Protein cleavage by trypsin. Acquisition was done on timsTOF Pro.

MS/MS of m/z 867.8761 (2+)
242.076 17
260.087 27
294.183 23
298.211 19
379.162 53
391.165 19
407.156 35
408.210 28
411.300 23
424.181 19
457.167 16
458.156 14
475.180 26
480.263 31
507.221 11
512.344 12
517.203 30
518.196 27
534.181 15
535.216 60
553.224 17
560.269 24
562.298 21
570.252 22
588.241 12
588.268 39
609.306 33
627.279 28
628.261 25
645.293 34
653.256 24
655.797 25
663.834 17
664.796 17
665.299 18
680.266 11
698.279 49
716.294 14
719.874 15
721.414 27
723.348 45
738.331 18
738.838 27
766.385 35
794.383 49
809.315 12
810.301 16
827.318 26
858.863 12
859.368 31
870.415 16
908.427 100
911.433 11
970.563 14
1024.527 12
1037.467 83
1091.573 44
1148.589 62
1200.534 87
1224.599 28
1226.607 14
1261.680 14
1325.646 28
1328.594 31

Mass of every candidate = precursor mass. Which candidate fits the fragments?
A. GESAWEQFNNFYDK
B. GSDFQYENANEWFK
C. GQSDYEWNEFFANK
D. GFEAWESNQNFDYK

The answer is GSDFQYENANEWFK, option B. Ion matches (b and y): 0 for A, 16 for B, 0 for C and 0 for D.

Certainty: near certain
Peaks accounted for:
b3-H2O: 242.076
b3: 260.087
y2: 294.183
a4: 379.162
b4: 407.156
y3: 480.263
a5: 507.221
b5-H2O: 517.203
b5-NH3: 518.196
b5: 535.216
y4: 609.306
y10-H2O(2+): 655.797
y10(2+): 664.796
y10(2+) 13C: 665.299
b6-H2O: 680.266
b6: 698.279
y5: 723.348
y11(2+): 738.331
y11(2+) 13C: 738.838
y6: 794.383
b7-H2O: 809.315
b7-NH3: 810.301
b7: 827.318
precursor-H2O(2+): 858.863
precursor-NH3(2+): 859.368
y7: 908.427
y8: 1037.467
y9: 1200.534
y10: 1328.594